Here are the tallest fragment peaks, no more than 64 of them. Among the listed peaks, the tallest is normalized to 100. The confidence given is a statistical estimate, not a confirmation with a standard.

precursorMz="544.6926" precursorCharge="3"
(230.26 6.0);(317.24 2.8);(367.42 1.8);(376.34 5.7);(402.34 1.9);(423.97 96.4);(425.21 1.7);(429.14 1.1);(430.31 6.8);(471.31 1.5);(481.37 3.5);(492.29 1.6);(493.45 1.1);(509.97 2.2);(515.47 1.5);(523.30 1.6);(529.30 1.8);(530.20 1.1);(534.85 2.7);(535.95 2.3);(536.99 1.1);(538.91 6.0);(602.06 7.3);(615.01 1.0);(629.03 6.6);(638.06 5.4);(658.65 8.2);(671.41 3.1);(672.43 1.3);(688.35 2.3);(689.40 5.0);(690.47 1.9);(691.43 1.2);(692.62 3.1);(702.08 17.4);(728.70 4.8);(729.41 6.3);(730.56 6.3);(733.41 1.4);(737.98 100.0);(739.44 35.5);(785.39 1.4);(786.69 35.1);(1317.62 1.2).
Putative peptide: [+229.1629]-SIIQDLK[+229.1629]K[+229.1629]
Certainty: very high, 99%
Not ruled out: none in contention
Calculated monoisotopic mass: 1631.0590 Da
Precursor mass error: -1.9 ppm
Bonds covered: 5 of 7
Organism: Homo sapiens
Observed mass: 1631.056 Da
Order not fixed by the main ion series: I3-Q4, L6-K7
Ions assigned:
423.97,y3++
658.65,y7++
602.06,y6++
430.31,b2
629.03,b7++
538.91,parent-H2O+++
376.34,y1
481.37,y4++
671.41,b4
317.24,b1
672.43,b4 isotope

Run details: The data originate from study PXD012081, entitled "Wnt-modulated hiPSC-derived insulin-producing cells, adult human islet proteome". The biological material was derived from Homo sapiens. Sample conditions: run type: fraction series; material: hiPSC-derived pancreatic endocrine cells and adult pancreatic islets (mixed in TMT pool); extract: basic pH reversed-phase peptide fraction. Proteolysis was carried out with trypsin. Instrument and fragmentation method: Orbitrap Fusion, CID. Fragment m/z values are accurate only to about 0.5.